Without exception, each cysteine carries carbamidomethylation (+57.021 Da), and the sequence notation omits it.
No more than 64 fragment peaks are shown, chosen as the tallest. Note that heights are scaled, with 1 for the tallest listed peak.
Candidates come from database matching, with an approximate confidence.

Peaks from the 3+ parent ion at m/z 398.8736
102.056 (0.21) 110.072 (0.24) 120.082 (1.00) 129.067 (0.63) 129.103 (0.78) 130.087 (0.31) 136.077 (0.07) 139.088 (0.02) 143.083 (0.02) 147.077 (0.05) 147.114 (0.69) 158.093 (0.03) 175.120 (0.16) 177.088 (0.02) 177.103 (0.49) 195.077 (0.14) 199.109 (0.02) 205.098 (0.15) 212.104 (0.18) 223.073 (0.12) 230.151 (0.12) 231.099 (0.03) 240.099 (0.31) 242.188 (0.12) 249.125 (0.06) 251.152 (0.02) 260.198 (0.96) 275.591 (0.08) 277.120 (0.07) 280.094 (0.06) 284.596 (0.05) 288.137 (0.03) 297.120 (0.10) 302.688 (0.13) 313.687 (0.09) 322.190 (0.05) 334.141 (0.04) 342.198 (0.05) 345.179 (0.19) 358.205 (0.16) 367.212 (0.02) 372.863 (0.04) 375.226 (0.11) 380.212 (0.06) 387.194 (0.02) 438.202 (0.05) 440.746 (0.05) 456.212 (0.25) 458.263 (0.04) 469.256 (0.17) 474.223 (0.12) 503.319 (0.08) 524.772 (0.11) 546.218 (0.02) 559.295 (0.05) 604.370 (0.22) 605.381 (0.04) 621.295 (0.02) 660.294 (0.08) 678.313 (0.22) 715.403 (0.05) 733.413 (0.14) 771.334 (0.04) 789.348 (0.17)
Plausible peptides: {"EQGFETKDIK": "99%"}
Modified residues: none; Molecular formula: C52H83N13O19; Calculated monoisotopic mass: 1193.5928 Da; Error: +5.1 ppm; Protein: Adenosine kinase (ADK, P55263); Residues: 250-259; Species: Homo sapiens; Order taken from the database: E1-Q2
Peak identities:
mz,ion
102.06,a1
120.08,imm(F)
129.10,y1-H2O
130.09,y1-NH3
147.11,y1
177.10,internal GF-CO
205.10,internal GF
230.15,internal TK
231.10,internal ET
240.10,b2-H2O
242.19,y2-H2O
249.13,internal FE-CO
260.20,y2
277.12,internal FE
297.12,b3-H2O
302.69,y5++
334.14,internal GFE
345.18,internal TKD
358.21,y6-H2O++
367.21,y6++
375.23,y3
440.75,y7++
458.26,internal TKDI
469.26,y8++
474.22,internal ETKD
503.32,y4
524.77,y9-NH3++
604.37,y5
715.40,y6-H2O
733.41,y6

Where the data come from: The specimen is from Homo sapiens. Experimental condition: method: Q Exactive, LC-MS/MS. The proteins were cleaved with trypsin. Ion dissociation was performed by HCD.